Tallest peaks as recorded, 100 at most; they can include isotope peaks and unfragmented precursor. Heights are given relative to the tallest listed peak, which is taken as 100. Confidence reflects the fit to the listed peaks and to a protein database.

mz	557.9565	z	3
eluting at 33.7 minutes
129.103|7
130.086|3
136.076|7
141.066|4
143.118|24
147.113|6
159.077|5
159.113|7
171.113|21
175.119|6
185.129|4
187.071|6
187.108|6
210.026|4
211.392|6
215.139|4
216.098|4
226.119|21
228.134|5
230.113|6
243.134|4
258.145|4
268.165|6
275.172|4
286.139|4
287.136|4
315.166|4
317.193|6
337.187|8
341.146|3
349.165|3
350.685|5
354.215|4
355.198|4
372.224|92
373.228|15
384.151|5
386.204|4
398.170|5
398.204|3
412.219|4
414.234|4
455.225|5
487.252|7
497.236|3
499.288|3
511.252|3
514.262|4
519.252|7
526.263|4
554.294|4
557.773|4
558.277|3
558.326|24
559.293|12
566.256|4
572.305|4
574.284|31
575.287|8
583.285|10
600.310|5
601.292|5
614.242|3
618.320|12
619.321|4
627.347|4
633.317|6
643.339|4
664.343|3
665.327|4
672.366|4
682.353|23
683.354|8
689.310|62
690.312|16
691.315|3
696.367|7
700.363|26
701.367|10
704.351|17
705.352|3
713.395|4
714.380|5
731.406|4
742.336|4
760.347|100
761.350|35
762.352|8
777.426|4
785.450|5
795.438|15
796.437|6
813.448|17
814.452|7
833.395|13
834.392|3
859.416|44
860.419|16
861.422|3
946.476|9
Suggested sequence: VSVQTGAGIVADSDPQK (99%)
Formula: C70H118N20O27
Theoretical neutral mass: 1670.8475 Da
Mass error: +0.1 ppm
Intensity explained: 73%
Backbone bonds with an ion: 13 of 16
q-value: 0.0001
Protein's organism: Synechocystis sp.
Order taken from the database: V1-S2, V3-Q4, T5-G6
Ions assigned: 129.103 -> y1-H2O | 130.086 -> y1-NH3 | 141.066 -> internal-TG-H2O | 143.118 -> internal-GI-CO | 147.113 -> y1 | 159.077 -> internal-TG | 159.113 -> a2 | 171.113 -> internal-GI | 187.071 -> internal-AD | 187.108 -> b2 | 226.119 -> internal-PQ | 228.134 -> internal-VQ | 230.113 -> internal-QT | 258.145 -> y2-NH3 | 268.165 -> b3-H2O | 275.172 -> y2 | 286.139 -> internal-VAD | 287.136 -> internal-QTG | 315.166 -> internal-SVQ | 341.146 -> internal-DPQ | 354.215 -> y3-H2O | 355.198 -> y3-NH3 | 372.224 -> y3 | 373.228 -> y3 13C | 386.204 -> internal-VQTG | 414.234 -> b4 | 487.252 -> y4 | 554.294 -> b6-H2O | 572.305 -> b6 | 574.284 -> y5 | 575.287 -> y5 13C | 643.339 -> b7 | 672.366 -> a8 | 682.353 -> b8-H2O | 683.354 -> b8-H2O 13C | 689.310 -> y6 | 690.312 -> y6 13C | 691.315 -> y6 13C2 | 700.363 -> b8 | 701.367 -> b8 13C | 742.336 -> y7-H2O | 760.347 -> y7 | 761.350 -> y7 13C | 762.352 -> y7 13C2 | 785.450 -> a9 | 795.438 -> b9-H2O | 796.437 -> b9-H2O 13C | 813.448 -> b9 | 814.452 -> b9 13C | 859.416 -> y8 | 860.419 -> y8 13C | 861.422 -> y8 13C2

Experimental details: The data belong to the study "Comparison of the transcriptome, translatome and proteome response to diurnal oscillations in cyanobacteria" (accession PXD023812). The sample under study is from Synechocystis sp. PCC 6803 substr. GT-I. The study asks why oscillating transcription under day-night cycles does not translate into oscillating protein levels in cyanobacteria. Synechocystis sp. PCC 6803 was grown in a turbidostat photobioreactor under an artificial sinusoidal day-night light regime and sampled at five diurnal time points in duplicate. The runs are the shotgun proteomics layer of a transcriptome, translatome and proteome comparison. Digestion of the proteins employed trypsin. Data were collected with HCD fragmentation on Q Exactive HF.